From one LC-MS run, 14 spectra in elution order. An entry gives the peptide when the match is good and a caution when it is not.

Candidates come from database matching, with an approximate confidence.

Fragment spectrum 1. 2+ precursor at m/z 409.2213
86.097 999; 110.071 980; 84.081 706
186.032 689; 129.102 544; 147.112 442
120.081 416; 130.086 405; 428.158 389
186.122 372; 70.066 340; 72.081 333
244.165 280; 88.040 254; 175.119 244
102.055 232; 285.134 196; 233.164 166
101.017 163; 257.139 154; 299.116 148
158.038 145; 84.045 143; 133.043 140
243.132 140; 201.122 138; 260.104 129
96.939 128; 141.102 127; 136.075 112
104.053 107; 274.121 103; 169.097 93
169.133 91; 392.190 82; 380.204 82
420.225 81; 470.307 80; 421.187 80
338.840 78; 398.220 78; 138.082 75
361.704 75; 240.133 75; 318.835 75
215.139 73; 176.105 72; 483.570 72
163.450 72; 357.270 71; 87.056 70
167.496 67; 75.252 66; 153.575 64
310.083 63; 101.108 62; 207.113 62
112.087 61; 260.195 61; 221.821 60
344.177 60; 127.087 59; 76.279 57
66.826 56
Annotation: no ion series assigned
Proposed peptide: no reliable match

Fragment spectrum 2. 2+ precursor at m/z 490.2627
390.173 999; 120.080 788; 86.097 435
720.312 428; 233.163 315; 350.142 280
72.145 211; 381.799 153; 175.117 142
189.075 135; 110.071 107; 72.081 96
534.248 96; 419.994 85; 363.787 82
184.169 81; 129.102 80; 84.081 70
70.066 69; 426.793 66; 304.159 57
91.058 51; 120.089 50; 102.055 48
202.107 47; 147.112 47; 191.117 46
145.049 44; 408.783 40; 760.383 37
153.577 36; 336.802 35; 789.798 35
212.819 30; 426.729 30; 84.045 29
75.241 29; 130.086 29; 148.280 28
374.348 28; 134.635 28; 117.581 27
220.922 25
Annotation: no ion series assigned
Proposed peptide: unidentified

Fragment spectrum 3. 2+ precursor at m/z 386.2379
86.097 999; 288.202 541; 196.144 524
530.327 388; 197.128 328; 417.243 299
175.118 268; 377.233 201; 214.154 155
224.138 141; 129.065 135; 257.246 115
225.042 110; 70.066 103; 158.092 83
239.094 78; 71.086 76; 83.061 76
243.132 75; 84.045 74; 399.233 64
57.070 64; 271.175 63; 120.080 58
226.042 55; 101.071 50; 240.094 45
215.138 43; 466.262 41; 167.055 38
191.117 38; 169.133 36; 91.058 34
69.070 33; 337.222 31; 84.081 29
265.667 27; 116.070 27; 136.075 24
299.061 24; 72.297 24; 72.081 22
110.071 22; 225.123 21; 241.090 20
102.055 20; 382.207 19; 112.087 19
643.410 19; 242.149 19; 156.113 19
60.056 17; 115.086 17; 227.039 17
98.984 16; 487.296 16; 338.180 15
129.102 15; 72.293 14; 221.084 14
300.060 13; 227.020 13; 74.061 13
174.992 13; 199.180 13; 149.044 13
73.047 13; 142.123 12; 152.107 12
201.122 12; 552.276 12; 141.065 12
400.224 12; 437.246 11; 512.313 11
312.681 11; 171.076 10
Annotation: no ion series assigned
Proposed peptide: unidentified

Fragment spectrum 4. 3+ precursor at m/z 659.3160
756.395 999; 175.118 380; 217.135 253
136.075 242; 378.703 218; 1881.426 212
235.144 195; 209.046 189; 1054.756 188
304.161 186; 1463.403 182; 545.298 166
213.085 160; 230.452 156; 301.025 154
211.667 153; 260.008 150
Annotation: no ion series assigned
Proposed peptide: unknown

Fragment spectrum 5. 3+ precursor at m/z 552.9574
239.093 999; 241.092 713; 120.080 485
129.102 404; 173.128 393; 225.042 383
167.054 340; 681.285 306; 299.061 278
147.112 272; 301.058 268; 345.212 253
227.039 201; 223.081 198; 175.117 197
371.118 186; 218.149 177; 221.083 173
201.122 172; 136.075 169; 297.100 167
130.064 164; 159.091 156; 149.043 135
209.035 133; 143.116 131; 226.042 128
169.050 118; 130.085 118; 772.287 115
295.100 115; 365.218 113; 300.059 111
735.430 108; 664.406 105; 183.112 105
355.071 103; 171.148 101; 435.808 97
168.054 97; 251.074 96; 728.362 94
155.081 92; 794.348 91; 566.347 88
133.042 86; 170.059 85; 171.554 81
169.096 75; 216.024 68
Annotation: y1 147.112, y3 365.218, y3^2+ 183.112, y6 664.406, y7 735.430, b6 681.285, y1-H2O 129.102, y1-NH3 130.085, imm(F) 120.080
Proposed peptide: EHGVEEIQAVTVAFK - 0.45; else something unlisted - 0.55

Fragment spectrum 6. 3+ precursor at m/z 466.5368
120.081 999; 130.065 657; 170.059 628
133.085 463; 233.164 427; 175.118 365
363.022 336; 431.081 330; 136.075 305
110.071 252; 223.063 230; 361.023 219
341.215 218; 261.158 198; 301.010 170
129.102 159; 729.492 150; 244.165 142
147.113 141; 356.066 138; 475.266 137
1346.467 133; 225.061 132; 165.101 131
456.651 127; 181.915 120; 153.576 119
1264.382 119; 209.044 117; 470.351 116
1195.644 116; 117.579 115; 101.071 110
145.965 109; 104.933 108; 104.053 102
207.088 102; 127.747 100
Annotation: no ion series assigned
Proposed peptide: not identified

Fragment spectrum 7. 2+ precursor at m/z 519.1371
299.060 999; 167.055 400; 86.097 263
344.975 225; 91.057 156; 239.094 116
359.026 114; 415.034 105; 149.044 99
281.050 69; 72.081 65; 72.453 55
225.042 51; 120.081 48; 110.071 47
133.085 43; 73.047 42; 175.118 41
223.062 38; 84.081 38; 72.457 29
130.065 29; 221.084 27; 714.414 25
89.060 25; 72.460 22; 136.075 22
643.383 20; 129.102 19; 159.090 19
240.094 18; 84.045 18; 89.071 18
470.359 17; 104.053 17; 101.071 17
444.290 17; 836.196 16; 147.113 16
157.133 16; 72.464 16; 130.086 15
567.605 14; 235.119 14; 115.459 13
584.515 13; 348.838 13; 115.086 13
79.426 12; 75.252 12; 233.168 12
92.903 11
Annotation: no ion series assigned
Proposed peptide: no confident match

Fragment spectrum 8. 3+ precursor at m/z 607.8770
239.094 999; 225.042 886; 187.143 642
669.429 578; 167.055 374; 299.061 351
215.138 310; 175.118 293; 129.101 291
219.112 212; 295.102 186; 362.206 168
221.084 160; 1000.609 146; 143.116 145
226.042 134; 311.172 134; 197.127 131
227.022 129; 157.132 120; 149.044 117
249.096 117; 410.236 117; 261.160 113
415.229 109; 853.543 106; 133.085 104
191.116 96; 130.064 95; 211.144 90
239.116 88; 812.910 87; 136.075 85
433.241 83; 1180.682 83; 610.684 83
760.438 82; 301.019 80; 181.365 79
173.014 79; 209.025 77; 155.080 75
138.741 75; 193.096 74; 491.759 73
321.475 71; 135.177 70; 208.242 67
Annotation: no ion series assigned
Proposed peptide: no confident match

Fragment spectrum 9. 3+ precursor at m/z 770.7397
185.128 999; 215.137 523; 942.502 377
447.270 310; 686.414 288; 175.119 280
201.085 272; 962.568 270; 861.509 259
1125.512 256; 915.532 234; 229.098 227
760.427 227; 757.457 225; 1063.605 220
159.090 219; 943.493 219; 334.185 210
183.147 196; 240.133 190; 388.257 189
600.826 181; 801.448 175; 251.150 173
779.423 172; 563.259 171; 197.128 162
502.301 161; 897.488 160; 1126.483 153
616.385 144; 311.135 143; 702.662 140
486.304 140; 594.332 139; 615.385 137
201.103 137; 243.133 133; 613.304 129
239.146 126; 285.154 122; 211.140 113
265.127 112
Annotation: y4 388.257, y5 502.301, y6 615.385, y7 686.414, y8 757.457, b2 185.128, ING internal 285.154, PVH internal 334.185, IPVH internal 447.270
Proposed peptide: AIIPVHLFGQC(+57.02)ADMAAINGIAK - 0.90

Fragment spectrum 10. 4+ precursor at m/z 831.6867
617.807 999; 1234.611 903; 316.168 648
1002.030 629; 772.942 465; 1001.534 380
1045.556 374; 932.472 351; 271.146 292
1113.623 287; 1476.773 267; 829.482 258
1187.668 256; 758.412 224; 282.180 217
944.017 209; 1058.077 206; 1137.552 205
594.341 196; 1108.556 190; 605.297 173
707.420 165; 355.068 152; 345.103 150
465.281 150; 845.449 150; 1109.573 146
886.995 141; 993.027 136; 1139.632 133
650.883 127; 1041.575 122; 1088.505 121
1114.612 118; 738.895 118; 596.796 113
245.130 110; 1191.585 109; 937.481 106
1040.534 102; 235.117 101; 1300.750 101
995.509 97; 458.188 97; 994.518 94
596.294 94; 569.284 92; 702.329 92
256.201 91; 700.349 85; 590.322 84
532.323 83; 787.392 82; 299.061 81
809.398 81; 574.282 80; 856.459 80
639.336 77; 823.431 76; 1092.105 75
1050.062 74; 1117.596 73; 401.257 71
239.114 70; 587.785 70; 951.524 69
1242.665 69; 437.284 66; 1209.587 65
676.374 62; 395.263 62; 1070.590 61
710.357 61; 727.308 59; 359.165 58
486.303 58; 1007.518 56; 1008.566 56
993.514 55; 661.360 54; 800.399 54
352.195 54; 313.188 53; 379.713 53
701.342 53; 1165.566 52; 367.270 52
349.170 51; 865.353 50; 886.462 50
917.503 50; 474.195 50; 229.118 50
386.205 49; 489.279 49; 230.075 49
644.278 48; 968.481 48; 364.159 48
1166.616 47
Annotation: no ion series assigned
Proposed peptide: unassigned

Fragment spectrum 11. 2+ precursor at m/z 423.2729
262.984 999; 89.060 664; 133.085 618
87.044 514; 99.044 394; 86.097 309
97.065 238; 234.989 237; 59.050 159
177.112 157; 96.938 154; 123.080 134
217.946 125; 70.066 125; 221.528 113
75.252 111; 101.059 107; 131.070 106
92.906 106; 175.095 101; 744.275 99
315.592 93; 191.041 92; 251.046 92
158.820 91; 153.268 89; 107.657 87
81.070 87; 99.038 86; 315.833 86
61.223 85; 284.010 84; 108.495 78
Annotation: no ion series assigned
Proposed peptide: unassigned

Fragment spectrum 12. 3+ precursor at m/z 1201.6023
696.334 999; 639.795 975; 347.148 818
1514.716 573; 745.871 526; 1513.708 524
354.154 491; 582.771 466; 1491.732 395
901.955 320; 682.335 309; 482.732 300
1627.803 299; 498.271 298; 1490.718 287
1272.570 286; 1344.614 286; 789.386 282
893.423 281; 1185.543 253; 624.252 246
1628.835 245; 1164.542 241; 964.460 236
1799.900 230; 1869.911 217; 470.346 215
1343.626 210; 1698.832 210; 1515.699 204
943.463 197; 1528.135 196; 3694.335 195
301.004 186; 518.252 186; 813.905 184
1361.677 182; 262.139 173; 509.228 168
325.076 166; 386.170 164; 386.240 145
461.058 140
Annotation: no ion series assigned
Proposed peptide: not identified

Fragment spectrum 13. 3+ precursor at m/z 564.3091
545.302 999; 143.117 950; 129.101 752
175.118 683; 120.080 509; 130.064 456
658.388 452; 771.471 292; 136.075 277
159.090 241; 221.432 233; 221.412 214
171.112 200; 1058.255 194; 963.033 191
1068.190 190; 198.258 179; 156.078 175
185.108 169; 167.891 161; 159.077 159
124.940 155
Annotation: no ion series assigned
Proposed peptide: no reliable match

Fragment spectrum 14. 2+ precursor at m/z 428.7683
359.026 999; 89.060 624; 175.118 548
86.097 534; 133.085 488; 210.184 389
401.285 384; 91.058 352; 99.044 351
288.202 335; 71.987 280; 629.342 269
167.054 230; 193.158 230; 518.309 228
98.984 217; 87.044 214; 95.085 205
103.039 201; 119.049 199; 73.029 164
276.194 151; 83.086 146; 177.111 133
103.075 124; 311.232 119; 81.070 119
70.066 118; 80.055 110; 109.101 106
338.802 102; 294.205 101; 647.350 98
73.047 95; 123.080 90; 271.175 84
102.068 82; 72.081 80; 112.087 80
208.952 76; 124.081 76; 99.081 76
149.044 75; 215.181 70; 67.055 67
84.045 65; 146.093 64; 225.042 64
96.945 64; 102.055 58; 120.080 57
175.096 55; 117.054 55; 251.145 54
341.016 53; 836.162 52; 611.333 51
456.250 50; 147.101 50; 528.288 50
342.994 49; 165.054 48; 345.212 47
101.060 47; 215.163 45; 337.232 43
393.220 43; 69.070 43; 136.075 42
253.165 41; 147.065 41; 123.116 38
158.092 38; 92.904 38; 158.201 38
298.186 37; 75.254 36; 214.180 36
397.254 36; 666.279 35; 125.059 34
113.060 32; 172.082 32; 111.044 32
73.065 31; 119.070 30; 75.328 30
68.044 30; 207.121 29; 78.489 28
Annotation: no ion series assigned
Proposed peptide: no reliable match

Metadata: Sample organism: Nitrospira moscoviensis. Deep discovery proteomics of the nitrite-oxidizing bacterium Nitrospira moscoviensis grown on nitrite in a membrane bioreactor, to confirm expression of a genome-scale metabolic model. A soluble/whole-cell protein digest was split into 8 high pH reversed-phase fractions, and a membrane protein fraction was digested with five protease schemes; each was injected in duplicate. Experimental condition: run type: fraction series; strain: M-1; genome: NZ_CP011801.1; material: cells; medium: NOB mineral salts medium with nitrite; setting: membrane bioreactor, steady state; extract: soluble protein fraction, high pH reversed-phase fractionated; fraction: high pH fraction 8. The sample was digested using trypsin. What were the spectra measured on? Q Exactive.